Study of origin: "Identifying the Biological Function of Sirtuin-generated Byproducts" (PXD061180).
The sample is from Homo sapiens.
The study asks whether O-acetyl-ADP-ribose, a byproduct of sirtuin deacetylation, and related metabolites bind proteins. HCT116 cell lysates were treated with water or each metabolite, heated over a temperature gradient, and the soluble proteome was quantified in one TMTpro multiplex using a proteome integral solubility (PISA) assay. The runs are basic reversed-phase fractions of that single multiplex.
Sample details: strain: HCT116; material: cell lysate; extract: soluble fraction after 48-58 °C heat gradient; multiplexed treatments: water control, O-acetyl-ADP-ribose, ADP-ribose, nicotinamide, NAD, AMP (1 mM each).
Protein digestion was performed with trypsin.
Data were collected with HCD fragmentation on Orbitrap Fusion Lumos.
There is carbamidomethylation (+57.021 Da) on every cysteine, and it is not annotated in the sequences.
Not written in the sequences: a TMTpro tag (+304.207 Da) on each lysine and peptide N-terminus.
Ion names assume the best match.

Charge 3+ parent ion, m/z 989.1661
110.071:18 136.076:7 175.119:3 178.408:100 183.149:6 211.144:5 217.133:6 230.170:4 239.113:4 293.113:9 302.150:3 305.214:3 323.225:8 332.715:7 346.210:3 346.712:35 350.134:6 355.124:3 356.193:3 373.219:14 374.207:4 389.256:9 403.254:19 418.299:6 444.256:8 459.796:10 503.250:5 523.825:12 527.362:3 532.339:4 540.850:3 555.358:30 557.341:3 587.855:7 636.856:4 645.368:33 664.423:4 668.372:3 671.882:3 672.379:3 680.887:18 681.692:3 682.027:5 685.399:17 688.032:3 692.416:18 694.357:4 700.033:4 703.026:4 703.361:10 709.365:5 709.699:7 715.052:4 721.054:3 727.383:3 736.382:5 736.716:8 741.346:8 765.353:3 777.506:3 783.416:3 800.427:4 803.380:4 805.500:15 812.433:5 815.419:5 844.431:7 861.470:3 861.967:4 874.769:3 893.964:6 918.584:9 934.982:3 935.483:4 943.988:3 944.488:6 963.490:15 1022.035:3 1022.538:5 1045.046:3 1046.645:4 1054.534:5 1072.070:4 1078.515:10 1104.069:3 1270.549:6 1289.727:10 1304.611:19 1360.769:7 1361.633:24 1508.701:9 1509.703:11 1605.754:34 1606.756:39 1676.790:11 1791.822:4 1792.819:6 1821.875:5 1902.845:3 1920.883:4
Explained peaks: 110.07 [imm(H)] | 136.08 [imm(Y)] | 175.12 [y1+] | 302.15 [internal PFG] | 305.21 [intact tag] | 346.71 [b3++] | 356.19 [y3-NH3+] | 373.22 [y3+] | 403.25 [b4++] | 418.30 [b1+] | 444.26 [y4+] | 459.80 [b5++] | 523.83 [b6++] | 527.36 [a2+] | 555.36 [b2+] | 557.34 [y5+] | 587.86 [b7++] | 636.86 [b8-NH3++] | 645.37 [b8++] | 664.42 [a3+] | 668.37 [y6-NH3+] | 671.88 [b9-H2O++] | 672.38 [b9-NH3++] | 680.89 [b9++] | 685.40 [y6+] | 692.42 [b3+] | 777.51 [a4+] | 800.43 [y7+] | 803.38 [y14++] | 805.50 [b4+] | 918.58 [b5+] | 963.49 [y8+] | 1046.65 [b6+] | 1078.52 [y9+] | 1289.73 [b8+] | 1304.61 [y11+] | 1360.77 [b9+] | 1361.63 [y12+] | 1508.70 [y13+] | 1509.70 [y13+ 13C] | 1605.75 [y14+] | 1606.76 [y14+ 13C] | 1676.79 [y15+] | 1791.82 [y16+] | 1792.82 [y16+ 13C] | 1902.85 [y17-NH3+]
Candidates, best first:
#1 LHHILQQDAPFGPEDYDQLAPTR, fairly confident, 90%
Modified residues: only the fixed ones; Elemental formula: C127[13C]7H202N34[15N]2O40; Calculated monoisotopic mass: 2964.5055 Da; Precursor error: -9.8 ppm; Share of listed intensity explained: 60%; Bonds covered: 20 of 22; Protein match: Inositol hexakisphosphate and diphosphoinositol-pentakisphosphate kinase 1 (PPIP5K1, Q6PFW1); Position in protein: 635-657; Species: Homo sapiens